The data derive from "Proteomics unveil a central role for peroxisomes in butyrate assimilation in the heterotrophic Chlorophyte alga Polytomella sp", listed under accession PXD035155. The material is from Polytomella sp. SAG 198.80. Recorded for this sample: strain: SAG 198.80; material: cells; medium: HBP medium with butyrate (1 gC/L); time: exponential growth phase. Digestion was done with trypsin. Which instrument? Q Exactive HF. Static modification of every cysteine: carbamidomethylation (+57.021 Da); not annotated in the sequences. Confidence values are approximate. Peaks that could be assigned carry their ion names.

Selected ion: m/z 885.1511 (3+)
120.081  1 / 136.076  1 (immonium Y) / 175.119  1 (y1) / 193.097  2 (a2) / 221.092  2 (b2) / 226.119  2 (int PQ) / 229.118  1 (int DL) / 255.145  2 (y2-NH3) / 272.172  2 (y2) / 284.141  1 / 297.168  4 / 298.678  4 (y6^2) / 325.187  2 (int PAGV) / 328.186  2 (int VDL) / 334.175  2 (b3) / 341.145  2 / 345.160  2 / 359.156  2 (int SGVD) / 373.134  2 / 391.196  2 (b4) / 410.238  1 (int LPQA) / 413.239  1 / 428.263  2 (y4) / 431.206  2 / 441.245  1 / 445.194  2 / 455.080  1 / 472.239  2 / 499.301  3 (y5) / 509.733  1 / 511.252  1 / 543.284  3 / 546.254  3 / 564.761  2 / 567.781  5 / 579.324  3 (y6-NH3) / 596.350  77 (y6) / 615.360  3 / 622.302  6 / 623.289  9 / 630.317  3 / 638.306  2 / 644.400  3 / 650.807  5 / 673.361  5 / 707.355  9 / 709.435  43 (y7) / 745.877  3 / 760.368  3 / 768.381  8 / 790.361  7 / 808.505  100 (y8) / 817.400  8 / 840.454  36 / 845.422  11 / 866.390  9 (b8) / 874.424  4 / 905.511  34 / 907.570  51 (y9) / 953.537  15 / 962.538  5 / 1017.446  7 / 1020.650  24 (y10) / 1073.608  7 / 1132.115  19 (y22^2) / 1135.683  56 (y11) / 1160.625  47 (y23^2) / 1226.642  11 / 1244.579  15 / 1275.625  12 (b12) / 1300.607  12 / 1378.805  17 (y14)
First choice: GYLGPDQLPQALSGVDLVVIPAGVPR with a sodium ion in place of a proton (+21.982 Da); the site is not settled
Certainty: very likely, 90%
Precursor neutral mass: 2652.431 Da